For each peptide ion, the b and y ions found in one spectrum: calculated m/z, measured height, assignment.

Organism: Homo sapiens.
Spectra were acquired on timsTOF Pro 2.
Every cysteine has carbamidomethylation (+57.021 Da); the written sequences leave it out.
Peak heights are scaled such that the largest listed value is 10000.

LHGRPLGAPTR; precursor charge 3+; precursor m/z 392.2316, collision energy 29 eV
276.1666=3174 [y2]
281.1664=3796 [b5^2+]
356.2110=3372 [y7^2+]
373.2194=1699 [y3]
434.2616=2408 [y8^2+]
444.2565=2040 [y4]
462.7723=10000 [y9^2+]
464.2728=2181 [b4]
501.2780=6855 [y5]
531.3018=8213 [y10^2+]
614.3621=3315 [y6]
711.4148=9121 [y7]

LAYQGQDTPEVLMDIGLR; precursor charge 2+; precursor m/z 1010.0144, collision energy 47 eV
458.3085=7852 [y4]
476.2504=3967 [b4]
533.2719=10000 [b5]
573.3355=9258 [y5]
661.3304=7603 [b6]
704.3760=8345 [y6]
776.3574=7769 [b7]
817.4600=5039 [y7]
877.4050=5869 [b8]
916.5284=3884 [y8]
1045.5710=5205 [y9]
1142.6238=5454 [y10]
1243.6715=3635 [y11]
1315.6528=3223 [b12]
1358.6985=6279 [y12]
1543.7784=4629 [y14]

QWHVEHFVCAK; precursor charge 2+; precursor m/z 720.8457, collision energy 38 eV
315.1452=8428 [b2]
761.3763=8203 [y6]
989.4873=4045 [y8]
1063.5109=10000 [b8]
1126.5463=6294 [y9]

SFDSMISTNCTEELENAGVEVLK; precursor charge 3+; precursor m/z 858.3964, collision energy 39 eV
350.1347=2301 [b3]
359.2653=3267 [y3]
415.2425=2245 [y8^2+]
437.1667=3010 [b4]
488.3079=1989 [y4]
536.3058=1818 [y10^2+]
568.2072=3240 [b5]
587.3763=2443 [y5]
644.3978=10000 [y6]
681.2913=7529 [b6]
715.4349=4006 [y7]
715.8723=3181 [y13^2+]
768.3232=1165 [b7]
795.8876=2783 [y14^2+]
829.4778=4177 [y8]
852.9091=2529 [y15^2+]
869.3710=1620 [b8]
903.4329=2898 [y16^2+]
946.9489=3494 [y17^2+]
958.5204=3750 [y9]
983.4139=1648 [b9]
1003.4910=1364 [y18^2+]
1069.0112=2301 [y19^2+]
1071.6045=2472 [y10]
1143.4446=3381 [b10]
1170.0406=938 [y21^2+]
1200.6471=1307 [y11]
1244.4922=1847 [b11]
1329.6897=1051 [y12]
1373.5348=1477 [b12]
1430.7373=1335 [y13]
1502.5774=767 [b13]
1615.6615=1193 [b14]

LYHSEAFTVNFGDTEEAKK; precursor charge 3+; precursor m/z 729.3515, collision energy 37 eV
346.2449=5063 [y3]
414.2136=2469 [b3]
669.8304=6978 [y12^2+]
701.3253=4875 [b6]
820.4047=4260 [y7]
848.3937=3704 [b7]
877.4261=4136 [y8]
949.4414=10000 [b8]
1024.4945=6294 [y9]
1138.5375=3210 [y10]
1237.6060=1296 [y11]